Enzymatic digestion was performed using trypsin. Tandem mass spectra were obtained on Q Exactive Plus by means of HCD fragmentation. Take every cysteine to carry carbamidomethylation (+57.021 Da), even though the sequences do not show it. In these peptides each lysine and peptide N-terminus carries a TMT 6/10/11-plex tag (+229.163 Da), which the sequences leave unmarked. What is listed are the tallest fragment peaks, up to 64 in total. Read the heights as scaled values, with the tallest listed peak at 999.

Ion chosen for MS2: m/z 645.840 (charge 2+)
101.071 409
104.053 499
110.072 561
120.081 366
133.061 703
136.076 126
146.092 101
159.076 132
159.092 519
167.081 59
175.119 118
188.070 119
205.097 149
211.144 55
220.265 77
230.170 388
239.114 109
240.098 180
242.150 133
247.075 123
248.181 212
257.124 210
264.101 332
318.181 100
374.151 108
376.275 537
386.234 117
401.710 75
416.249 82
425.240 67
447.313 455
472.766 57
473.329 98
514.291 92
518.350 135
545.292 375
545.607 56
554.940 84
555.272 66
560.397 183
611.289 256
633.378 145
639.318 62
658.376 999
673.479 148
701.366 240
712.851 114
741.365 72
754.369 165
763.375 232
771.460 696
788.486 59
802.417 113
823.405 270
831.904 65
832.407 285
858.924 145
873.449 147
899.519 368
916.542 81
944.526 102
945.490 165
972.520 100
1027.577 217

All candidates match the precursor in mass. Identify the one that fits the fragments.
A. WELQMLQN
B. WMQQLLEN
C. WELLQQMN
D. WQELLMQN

C. A count of matched b and y ions gives 4 for A, 2 for B, 8 for C and 3 for D.

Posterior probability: 99%
Interpreted peaks: 133.061 y1 +N | 264.101 y2 +M | 416.249 b1 +W | 545.292 b2 +E | 658.376 b3 +L | 771.460 b4 +L | 899.519 b5 +Q | 1027.577 b6 +Q | 247.075 y2-NH3 | 374.151 y3-H2O | 101.071 Q immonium | 104.053 M immonium | 159.092 W immonium | 230.170 tag ion